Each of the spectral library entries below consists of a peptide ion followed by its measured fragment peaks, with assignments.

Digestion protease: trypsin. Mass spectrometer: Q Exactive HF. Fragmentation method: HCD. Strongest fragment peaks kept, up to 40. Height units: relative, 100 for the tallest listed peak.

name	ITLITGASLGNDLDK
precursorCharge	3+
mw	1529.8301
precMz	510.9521
|mz|norm. int.|Annotation|
|---:|---:|---:|
|159.077|11||
|159.113|17||
|169.312|9||
|171.113|9||
|173.092|17||
|173.130|25||
|181.108|9||
|187.144|19|a2+|
|197.129|17|b2-H2O+|
|199.181|15||
|200.140|10||
|210.080|17||
|215.139|29|b2+|
|225.901|21||
|232.062|25||
|244.132|12|y2-H2O+|
|244.166|19||
|262.142|11|y2+|
|287.099|12|internal-GND|
|310.214|14|b3-H2O+|
|314.556|9||
|341.219|34||
|348.188|16||
|361.049|10||
|375.228|12|y3+|
|423.994|13||
|430.845|12||
|466.241|12||
|495.258|12|y10++|
|579.326|13||
|609.303|26||
|610.304|27||
|620.350|12||
|661.317|100|y6+|
|663.359|17||
|693.374|40||
|774.400|22|y7+|
|806.462|18||
|861.438|13|y8+|
|1090.554|14|y11+|
//
How sure: 0.99